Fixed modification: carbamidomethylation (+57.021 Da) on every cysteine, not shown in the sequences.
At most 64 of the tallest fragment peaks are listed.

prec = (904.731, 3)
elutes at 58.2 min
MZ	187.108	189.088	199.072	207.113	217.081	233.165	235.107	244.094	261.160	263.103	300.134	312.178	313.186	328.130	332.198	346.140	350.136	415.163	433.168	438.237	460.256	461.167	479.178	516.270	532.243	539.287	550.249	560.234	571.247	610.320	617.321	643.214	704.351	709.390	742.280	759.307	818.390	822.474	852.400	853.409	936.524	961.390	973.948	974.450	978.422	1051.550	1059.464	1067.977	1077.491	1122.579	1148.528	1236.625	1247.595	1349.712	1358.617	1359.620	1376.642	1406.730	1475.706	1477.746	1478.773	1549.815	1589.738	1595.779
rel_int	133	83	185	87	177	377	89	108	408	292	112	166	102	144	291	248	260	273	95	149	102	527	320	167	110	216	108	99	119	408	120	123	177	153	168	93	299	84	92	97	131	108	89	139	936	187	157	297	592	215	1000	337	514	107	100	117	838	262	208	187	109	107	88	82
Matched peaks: {"312.18": "y(2)", "516.27": "y(4)", "617.32": "y(5)", "704.35": "y(6)", "818.39": "y(7)", "978.42": "y(8)", "1077.49": "y(9)", "1148.53": "y(10)", "1247.60": "y(11)", "1376.64": "y(12)", "1475.71": "y(13)", "1589.74": "y(14)", "852.40": "y(15)++", "973.95": "y(17)++", "1067.98": "y(19)++", "217.08": "b(2)", "479.18": "b(4)", "961.39": "y(8)-NH3", "1358.62": "y(12)-H2O", "1359.62": "y(12)-NH3", "199.07": "b(2)-H2O", "346.14": "b(3)-H2O", "461.17": "b(4)-H2O", "560.23": "b(5)-H2O", "189.09": "a(2)", "207.11": "internal SF-CO", "235.11": "internal SF", "244.09": "internal NE", "263.10": "internal FD", "350.14": "internal SFD", "974.45": "y(17)++ isotope"}
Top candidate: ESFDVGMNENNVEVAVCNSTGFHR, 99%
Mods: only the fixed ones
Chemical formula: C112H170N34O41S2
Calculated mass: 2711.1704 Da
Share of listed intensity explained: 60%
Backbone bonds with an ion: 17 of 23
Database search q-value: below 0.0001
Measured neutral mass: 2711.171 Da
Order not fixed by the main ion series: E1-S2, F3-D4, G6-M7, N8-E9, G21-F22, H23-R24
Looks chimeric with: FLAAGLNADNLVATYQK (2+, m/z 904.98): b(2) 261.16, b(3) 332.20, y(3) 438.24, b(5) 460.26, y(4) 539.29, y(5) 610.32, y(6) 709.39, y(7) 822.47, y(9) 1051.55, y(10) 1122.58, y(11) 1236.63, y(12) 1349.71, y(13) 1406.73

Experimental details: The runs appear to be proteomic (1 µg total) injections of what may be sand samples, possibly extracted with acetic acid. They fall into two groups (e1 and e2) with three runs each. Apparently 1 µg total protein injected on a Q Exactive with a 12 cm column at room temperature; acetic acid may have been used in extraction. For digestion, trypsin was used. Peptide fragmentation: HCD.